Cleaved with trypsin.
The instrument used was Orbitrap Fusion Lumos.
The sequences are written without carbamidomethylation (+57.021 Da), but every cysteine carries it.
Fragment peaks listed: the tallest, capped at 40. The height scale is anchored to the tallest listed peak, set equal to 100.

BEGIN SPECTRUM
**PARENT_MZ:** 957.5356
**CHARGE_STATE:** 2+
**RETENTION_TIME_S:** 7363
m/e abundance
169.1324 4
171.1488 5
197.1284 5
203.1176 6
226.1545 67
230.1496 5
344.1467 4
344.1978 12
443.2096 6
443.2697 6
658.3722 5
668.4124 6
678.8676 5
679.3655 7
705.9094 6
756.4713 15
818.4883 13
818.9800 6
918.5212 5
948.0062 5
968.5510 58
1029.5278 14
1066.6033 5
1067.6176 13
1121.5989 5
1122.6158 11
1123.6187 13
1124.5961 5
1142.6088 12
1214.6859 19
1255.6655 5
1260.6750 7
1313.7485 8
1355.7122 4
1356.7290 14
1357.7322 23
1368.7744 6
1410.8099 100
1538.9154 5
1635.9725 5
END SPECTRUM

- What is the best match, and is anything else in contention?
  FMPKPVFVPDVALIANR
Posterior probability: 99%

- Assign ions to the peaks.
  169.1324 internal-PV-CO; 197.1284 internal-PV; 226.1545 internal-PK; 344.1978 internal-PVF; 668.4124 internal-PKPVFV; 705.9094 y_13++; 756.4713 y_7; 818.4883 y_15++; 968.5510 y_9; 1067.6176 y_10; 1214.6859 y_11; 1313.7485 y_12; 1410.8099 y_13; 1538.9154 y_14; 1635.9725 y_15

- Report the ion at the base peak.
  The signal at m/z 1410.8099 is annotated y_13: the last 13 residues (PVFVPDVALIANR), charge 1+.

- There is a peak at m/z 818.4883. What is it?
  The peak at m/z 818.4883 comes from y_15++, that is, the last 15 residues (PKPVFVPDVALIANR), charge 2+.

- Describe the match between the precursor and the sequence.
  -1.6 ppm, based on a calculated m/z of 957.5371.